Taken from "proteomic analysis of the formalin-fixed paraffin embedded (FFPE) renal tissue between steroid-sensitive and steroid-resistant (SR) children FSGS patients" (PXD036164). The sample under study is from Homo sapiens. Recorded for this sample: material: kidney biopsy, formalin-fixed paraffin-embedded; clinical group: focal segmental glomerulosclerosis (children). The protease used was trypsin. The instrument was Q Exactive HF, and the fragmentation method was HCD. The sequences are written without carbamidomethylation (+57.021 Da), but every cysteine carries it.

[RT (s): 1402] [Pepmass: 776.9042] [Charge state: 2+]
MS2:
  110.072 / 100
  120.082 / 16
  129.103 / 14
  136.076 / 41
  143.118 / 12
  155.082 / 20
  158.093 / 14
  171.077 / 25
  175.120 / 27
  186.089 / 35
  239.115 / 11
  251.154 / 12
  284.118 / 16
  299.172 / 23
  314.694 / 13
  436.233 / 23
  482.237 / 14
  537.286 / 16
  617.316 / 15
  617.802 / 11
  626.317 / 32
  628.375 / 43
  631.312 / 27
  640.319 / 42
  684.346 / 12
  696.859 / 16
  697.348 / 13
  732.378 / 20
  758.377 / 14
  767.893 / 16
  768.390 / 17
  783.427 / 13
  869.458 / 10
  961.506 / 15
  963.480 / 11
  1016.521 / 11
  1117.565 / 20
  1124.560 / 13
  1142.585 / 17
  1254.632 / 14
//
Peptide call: NAIHTFVQSGSHLAA, probability 99%
Chemical formula: C68H105N21O21; Precursor mass error: +9.3 ppm; Backbone bonds with an ion: 10 of 14; Species: Homo sapiens; Measured neutral mass: 1551.794 Da; Cleavage: one end was not made by the enzyme
Peaks accounted for: 110.072 is immonium H; 120.082 is immonium F; 158.093 is a2; 186.089 is b2; 239.115 is internal HT; 251.154 is internal IH; 299.172 is b3; 436.233 is b4; 537.286 is b5; 631.312 is b12-H2O++; 640.319 is b12++; 684.346 is b6; 696.859 is b13++; 732.378 is b14++; 767.893 is prec-H2O++; 768.390 is prec-NH3++; 783.427 is b7; 869.458 is y9; 1016.521 is y10; 1117.565 is y11; 1124.560 is b11-H2O; 1142.585 is b11; 1254.632 is y12